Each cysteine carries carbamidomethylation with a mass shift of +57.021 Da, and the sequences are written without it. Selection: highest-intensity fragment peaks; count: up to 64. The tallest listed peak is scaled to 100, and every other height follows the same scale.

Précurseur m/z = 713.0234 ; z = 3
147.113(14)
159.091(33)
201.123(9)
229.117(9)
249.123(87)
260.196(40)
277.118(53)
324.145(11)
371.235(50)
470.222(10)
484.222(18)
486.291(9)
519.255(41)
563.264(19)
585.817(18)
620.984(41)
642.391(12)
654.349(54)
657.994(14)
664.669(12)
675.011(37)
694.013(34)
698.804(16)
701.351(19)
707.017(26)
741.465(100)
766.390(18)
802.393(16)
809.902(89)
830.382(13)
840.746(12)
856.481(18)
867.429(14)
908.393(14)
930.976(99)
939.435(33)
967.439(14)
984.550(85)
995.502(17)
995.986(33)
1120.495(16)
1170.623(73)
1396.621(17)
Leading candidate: FEK(+114.04)SSHHWGADVRPELK, confident, 99%
Elemental formula: C95H141N29O28
Precursor mass error: -0.8 ppm
Bond coverage: 13 of 16
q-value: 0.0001
Source protein: Stearoyl-CoA desaturase 2 (Scd2, P13011)
Position in protein: 34-50
Neutral mass: 2136.048 Da
Assigned peaks:
147.113  y1
159.091  immonium W
249.123  a2
260.196  y2
277.118  b2
324.145  int. HW
371.235  y6^2
484.222  b7^2
486.291  y4
519.255  b3
585.817  y10^2
620.984  y15^3
642.391  y5
654.349  y11^2
698.804  b11^2
707.017  parent-H2O^3
741.465  y6
766.390  y13^2
809.902  y14^2
830.382  b6
856.481  y7
930.976  y15^2
939.435  b15^2
967.439  b7
984.550  y9
995.502  y16^2
995.986  b16^2
1170.623  y10

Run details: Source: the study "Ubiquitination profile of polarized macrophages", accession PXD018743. organism=Mus musculus. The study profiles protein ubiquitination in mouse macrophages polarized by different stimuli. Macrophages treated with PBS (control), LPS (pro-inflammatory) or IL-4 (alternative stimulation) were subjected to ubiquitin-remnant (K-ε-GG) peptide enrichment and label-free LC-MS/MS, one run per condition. Recorded for this sample: material: macrophages; treatment: vehicle (PBS); extract: K-ε-GG ubiquitin remnant peptide enrichment. Enzyme: trypsin. For these measurements the instrument was Q Exactive and fragmentation was done by HCD.